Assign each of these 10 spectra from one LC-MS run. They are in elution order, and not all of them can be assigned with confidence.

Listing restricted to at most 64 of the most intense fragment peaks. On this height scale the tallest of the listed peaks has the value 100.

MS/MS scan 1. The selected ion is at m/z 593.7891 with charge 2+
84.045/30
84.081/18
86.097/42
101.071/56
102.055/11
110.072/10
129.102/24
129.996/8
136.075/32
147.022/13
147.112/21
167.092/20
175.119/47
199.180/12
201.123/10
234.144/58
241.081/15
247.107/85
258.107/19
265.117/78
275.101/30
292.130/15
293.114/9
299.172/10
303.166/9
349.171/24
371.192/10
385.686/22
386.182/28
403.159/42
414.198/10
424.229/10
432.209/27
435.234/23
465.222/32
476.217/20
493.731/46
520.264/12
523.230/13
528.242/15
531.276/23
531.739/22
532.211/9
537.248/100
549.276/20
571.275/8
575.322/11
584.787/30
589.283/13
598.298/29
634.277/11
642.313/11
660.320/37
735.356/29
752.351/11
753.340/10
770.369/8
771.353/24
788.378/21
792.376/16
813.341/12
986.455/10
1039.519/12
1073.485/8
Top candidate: ISGH[Carbamidomethyl]HYPYR
Match probability: 0.45
Could also be: ISGHH[Carbamidomethyl]YPYR, probability 0.30
Neutral mass: 1185.564 Da
Annotation under the best match:
ion	m/z
L/I immonium	86.097
H immonium	110.072
Y immonium	136.075
y1	175.119
b2	201.123
y3	435.234
y6²⁺	465.222
y7²⁺	493.731
y8-H2O²⁺	528.242
y8²⁺	537.248
b5-H2O	571.275
precursor-H2O²⁺	584.787
b5	589.283
y4	598.298
y5	735.356
b6	752.351
y7	986.455
y8	1073.485

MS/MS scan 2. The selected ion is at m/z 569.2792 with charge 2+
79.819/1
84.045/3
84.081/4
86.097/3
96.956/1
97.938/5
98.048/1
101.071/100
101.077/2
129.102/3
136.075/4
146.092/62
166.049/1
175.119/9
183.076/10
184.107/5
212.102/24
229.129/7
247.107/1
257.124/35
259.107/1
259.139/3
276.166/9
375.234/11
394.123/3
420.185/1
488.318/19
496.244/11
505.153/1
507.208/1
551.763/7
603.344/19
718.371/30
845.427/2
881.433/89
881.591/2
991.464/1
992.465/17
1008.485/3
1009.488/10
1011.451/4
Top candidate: [Carbamidomethyl]-AQYDDIVTR
Match probability: 0.90
Could also be: -
Elemental formula: C48H76N14O18 | Neutral mass: 1136.544 Da
Annotation:
ion	m/z
Q-NH3 immonium	84.045
L/I immonium	86.097
a1	101.071
Y immonium	136.075
y1	175.119
a2	229.129
b2	257.124
y2-NH3	259.139
y2	276.166
y3	375.234
YDD internal	394.123
b3	420.185
y4	488.318
y8-H2O²⁺	496.244
YDDI internal	507.208
y5	603.344
y6	718.371
y7	881.433
y8-NH3	992.465
y8	1009.488

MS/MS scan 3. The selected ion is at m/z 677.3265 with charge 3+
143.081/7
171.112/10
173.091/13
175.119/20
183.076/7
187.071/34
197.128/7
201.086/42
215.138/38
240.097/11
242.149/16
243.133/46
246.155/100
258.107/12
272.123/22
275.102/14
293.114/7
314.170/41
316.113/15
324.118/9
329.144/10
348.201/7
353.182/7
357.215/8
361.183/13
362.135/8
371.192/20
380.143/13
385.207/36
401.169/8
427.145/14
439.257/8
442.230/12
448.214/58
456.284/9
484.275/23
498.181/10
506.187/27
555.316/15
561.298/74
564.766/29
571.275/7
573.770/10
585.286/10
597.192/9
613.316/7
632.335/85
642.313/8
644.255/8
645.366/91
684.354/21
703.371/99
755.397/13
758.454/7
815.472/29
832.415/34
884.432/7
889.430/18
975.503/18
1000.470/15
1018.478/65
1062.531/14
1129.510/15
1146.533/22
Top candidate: LEAAVAEAEQQ[Deamidated]GEAALSDAR
Match probability: 0.98
Could also be: -
Elemental formula: C83H136N24O35 | Taxon: Homo sapiens | Neutral mass: 2028.958 Da
Annotation:
ion	m/z
AA internal	143.081
AV internal	171.112
EA-CO internal	173.091
y1	175.119
EA-H2O internal	183.076
Q[Deamidated]G internal	187.071
EA internal	201.086
a2	215.138
EQ-H2O internal	240.097
AAV internal	242.149
b2	243.133
y2	246.155
EQ internal	258.107
EAA internal	272.123
b3	314.170
Q[Deamidated]GE internal	316.113
AEQ internal	329.144
a4	357.215
y3	361.183
EAAV internal	371.192
b4	385.207
AEAE internal	401.169
y4	448.214
a5	456.284
b5	484.275
b6	555.316
y5	561.298
y11-H2O²⁺	564.766
y11²⁺	573.770
y6	632.335
b7	684.354
y7	703.371
b8	755.397
y8	832.415
b9	884.432
y9	889.430
y10-H2O	1000.470
y10	1018.478
y11-NH3	1129.510
y11	1146.533

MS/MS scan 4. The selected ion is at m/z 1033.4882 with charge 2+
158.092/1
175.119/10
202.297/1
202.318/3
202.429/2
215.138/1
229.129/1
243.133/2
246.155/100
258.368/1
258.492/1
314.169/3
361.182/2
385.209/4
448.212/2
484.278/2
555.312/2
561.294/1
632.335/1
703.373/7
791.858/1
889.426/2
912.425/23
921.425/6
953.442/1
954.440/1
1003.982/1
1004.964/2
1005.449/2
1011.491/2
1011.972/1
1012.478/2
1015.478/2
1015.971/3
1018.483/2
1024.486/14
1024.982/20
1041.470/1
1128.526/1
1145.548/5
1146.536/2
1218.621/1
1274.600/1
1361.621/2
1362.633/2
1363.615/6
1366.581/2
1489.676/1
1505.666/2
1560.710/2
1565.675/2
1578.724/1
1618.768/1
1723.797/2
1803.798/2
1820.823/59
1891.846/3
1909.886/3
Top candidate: no confident match
Neutral mass: 2064.962 Da

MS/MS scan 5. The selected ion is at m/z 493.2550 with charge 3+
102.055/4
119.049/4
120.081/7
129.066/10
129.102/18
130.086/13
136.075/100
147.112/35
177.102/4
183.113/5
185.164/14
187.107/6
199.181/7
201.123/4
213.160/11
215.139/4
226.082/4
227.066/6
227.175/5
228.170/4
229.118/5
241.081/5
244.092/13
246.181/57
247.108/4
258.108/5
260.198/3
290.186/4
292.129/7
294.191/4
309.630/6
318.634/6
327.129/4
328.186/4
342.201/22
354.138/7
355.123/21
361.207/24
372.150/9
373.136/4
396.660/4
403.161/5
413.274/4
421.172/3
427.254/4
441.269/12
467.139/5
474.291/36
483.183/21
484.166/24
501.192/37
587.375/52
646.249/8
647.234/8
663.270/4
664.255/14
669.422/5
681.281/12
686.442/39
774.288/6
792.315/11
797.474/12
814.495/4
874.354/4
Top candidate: QN[Deamidated]QEYQVLLDVK
Match probability: 0.98
Could also be: -
Elemental formula: C65H104N16O23 | Neutral mass: 1476.743 Da
Annotation:
ion	m/z
E immonium	102.055
y1-H2O	129.102
y1-NH3	130.086
Y immonium	136.075
y1	147.112
VL-CO internal	185.164
LL-CO internal	199.181
LD-CO internal	201.123
VL internal	213.160
b2-H2O	226.082
b2-NH3	227.066
LL internal	227.175
y2-H2O	228.170
LD internal	229.118
b2	244.092
y2	246.181
QE internal	258.108
YQ internal	292.129
y5²⁺	294.191
LDV internal	328.186
LLD internal	342.201
b3-H2O	354.138
b3-NH3	355.123
y3	361.207
b3	372.150
N[Deamidated]QE internal	373.136
QEY-H2O internal	403.161
QEY internal	421.172
VLLD internal	441.269
y4	474.291
b4-H2O	483.183
b4-NH3	484.166
b4	501.192
y5	587.375
b5-H2O	646.249
b5-NH3	647.234
b5	664.255
y6-NH3	669.422
y6	686.442
b6	792.315
y7-NH3	797.474
y7	814.495
b7-NH3	874.354

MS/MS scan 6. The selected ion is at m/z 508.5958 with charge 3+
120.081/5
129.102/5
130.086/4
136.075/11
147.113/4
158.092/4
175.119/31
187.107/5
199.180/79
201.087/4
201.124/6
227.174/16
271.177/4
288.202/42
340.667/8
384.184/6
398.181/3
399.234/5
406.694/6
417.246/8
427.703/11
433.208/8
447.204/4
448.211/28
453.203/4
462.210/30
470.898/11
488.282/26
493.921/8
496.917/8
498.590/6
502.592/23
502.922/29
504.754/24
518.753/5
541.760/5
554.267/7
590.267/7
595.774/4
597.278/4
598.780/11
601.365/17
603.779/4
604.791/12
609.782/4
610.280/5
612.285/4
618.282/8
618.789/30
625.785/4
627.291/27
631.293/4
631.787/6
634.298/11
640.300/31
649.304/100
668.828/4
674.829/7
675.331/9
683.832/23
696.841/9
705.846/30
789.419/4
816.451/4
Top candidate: LITNVESQLAEIR plus a calcium ion in place of two protons (+37.947 Da), site not determined
Match probability: 0.90
Could also be: -
Neutral mass: 1522.766 Da
Annotation:
ion	m/z
y1-NH3	158.092
y1	175.119
a2	199.180
AE internal	201.087
b2	227.174
y2-NH3	271.177
y2	288.202
y3-H2O	399.234
y3	417.246
y11³⁺	433.208
y12³⁺	470.898
y4	488.282
precursor-H2O³⁺	502.592
precursor-NH3³⁺	502.922
y9²⁺	541.760
y10-NH3²⁺	590.267
y10²⁺	598.780
y5	601.365
y11-H2O²⁺	640.300
y11²⁺	649.304
y12-H2O²⁺	696.841
y12²⁺	705.846
y7	816.451

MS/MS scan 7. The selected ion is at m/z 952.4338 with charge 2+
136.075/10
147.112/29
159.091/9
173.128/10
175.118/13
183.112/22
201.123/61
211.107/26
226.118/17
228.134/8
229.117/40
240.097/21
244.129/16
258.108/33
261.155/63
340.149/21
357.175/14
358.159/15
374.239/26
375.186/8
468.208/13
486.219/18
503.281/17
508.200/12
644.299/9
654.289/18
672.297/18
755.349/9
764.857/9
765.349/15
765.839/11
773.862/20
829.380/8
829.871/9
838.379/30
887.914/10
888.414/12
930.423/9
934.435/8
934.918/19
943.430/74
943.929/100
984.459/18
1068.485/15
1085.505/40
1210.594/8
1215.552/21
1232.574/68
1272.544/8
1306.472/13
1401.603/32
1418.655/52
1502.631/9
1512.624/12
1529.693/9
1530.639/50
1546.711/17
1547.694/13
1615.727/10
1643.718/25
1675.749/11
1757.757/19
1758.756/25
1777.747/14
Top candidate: none found
Neutral mass: 1902.853 Da

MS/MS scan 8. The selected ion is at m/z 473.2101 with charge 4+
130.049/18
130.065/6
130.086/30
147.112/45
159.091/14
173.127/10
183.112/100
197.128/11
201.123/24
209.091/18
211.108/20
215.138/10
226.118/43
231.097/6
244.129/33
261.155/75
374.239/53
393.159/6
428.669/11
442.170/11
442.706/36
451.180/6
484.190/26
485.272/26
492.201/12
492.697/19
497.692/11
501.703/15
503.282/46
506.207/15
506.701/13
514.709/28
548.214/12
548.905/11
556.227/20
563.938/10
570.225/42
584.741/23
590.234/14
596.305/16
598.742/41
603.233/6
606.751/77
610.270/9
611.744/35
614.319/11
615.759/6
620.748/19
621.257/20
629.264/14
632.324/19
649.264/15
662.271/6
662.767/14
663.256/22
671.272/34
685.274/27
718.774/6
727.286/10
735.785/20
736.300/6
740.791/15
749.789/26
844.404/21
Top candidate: EVEQWFATQTEELNK with a calcium ion in place of two protons (+37.947 Da); the site is not settled
Match probability: 0.40
Could also be: -
Neutral mass: 1888.811 Da
Annotation:
ion	m/z
y1-NH3	130.086
y1	147.112
W immonium	159.091
a2	201.123
b2-H2O	211.108
y2-NH3	244.129
y2	261.155
y3	374.239
y4-H2O	485.272
y8-NH3²⁺	492.201
y4	503.282

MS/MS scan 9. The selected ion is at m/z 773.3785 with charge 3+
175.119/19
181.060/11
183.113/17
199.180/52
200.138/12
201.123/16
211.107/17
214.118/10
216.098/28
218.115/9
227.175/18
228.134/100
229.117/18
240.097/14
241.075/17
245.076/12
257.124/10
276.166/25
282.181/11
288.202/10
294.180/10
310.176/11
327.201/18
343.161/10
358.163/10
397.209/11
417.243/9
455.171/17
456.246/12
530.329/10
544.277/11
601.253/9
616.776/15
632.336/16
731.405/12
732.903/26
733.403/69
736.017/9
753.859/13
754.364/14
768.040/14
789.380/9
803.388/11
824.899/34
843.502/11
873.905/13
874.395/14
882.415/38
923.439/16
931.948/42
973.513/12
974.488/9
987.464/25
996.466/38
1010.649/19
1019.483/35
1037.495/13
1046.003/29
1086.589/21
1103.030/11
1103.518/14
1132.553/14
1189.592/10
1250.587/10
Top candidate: LNVEVDAAPAVDLNQVLNETR + a calcium ion in place of two protons (+37.947 Da) (site open)
Match probability: 0.90
Could also be: -
Taxon: Homo sapiens | Neutral mass: 2317.114 Da
Annotation:
ion	m/z
y1	175.119
a2	200.138
VE-CO internal	201.123
b2-NH3	211.107
NV internal	214.118
b2	228.134
VE internal	229.117
y2	276.166
b3-NH3	310.176
b3	327.201
NVE internal	343.161
b4	456.246
y5	632.336
y6	731.405
y13²⁺	753.859
y13²⁺+i	754.364
y14²⁺	789.380
y15²⁺	824.899
y16-NH3²⁺	873.905
y16²⁺	882.415
y17-NH3²⁺	923.439
y17²⁺	931.948
y8	973.513
y18-H2O²⁺	987.464
y18²⁺	996.466
y19-NH3²⁺	1037.495
y19²⁺	1046.003
y9	1086.589
y20²⁺	1103.030

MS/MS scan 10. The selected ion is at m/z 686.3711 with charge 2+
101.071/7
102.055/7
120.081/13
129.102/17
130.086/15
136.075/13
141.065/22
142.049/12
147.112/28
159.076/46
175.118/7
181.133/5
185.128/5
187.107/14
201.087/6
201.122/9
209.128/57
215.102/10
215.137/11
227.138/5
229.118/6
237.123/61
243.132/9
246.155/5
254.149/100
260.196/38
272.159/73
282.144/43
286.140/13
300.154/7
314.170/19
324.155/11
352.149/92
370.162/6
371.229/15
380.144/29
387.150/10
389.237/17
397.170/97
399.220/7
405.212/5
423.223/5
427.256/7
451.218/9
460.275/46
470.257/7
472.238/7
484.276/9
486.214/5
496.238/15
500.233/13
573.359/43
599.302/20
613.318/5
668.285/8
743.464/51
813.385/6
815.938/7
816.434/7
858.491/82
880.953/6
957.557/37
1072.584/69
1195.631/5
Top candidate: E[Carbamidomethyl]LDVDGIIAEIK
Match probability: 0.60
Could also be: -
Neutral mass: 1370.728 Da
Annotation:
ion	m/z
E immonium	102.055
y1-H2O	129.102
y1-NH3	130.086
y1	147.112
a1	159.076
IA internal	185.128
DV-CO internal	187.107
AE internal	201.087
LD-CO internal	201.122
DV internal	215.102
EI-CO internal	215.137
LD internal	229.118
EI internal	243.132
y2	260.196
a2	272.159
b2-H2O	282.144
DGI internal	286.140
b2	300.154
IAE internal	314.170
y3-H2O	371.229
DVDG internal	387.150
y3	389.237
b3-H2O	397.170
DGII internal	399.220
IIAE internal	427.256
y4	460.275
b4-H2O	496.238
y5	573.359
b6-H2O	668.285
y7	743.464
y8	858.491
y9	957.557
y10	1072.584

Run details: Sample: Homo sapiens. The proteins underwent trypsin digestion. Fragmentation: HCD; instrument: Q Exactive.